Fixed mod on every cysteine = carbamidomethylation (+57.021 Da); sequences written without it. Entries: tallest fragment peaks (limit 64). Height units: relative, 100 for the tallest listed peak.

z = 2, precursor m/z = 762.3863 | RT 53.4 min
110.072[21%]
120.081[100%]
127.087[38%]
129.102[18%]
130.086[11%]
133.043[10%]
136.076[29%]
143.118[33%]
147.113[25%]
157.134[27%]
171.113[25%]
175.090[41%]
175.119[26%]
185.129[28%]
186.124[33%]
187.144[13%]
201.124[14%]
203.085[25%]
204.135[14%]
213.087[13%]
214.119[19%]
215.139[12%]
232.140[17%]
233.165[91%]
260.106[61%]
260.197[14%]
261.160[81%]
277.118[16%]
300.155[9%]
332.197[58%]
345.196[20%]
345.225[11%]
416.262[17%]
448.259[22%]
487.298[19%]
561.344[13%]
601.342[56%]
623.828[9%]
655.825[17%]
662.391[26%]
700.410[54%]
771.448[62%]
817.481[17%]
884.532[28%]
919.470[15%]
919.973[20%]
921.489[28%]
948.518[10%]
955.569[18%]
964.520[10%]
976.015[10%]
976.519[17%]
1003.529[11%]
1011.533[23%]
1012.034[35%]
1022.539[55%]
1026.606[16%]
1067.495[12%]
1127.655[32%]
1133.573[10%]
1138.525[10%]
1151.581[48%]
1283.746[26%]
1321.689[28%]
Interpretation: AMGLETCVTLGMLK (confidence 99%)
Modifications: only the fixed ones
Formula: C64H114N16O20S3
Mass error: +1.5 ppm
Bonds covered: 10 of 13
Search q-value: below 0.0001
Protein: Biotin synthase (bioB, Q0KF86)
Residues: 148-161
Order taken from the database: A1-M2, C7-V8, G11-M12
Annotated peaks: y1-H2O 129.102, y1-NH3 130.086, imm C(cam) 133.043, y1 147.113, a2 175.090, b2 203.085, b3 260.106, y2 260.197, int. GLE 300.155, y4 448.259, y5 561.344, y11-H2O++ 623.828, y6 662.391, y8 921.489, y9 1022.539, y10-H2O 1133.573, y10 1151.581, y12 1321.689

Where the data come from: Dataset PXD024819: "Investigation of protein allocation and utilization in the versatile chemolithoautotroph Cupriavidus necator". Origin (species): Cupriavidus necator H16. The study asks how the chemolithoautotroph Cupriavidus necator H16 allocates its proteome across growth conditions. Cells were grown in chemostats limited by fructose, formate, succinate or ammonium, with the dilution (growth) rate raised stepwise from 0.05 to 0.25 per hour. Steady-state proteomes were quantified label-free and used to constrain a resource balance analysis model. Conditions of this sample: strain: H16 (DSM 428); genome: GCA_000009285.2; material: whole cells; setting: chemostat steady state; medium: minimal medium, ammonium limitation (fructose carbon source); dilution rate: 0.25 per hour. Peptides were generated by digestion with trypsin. For these measurements the instrument was Q Exactive HF and fragmentation was done by HCD.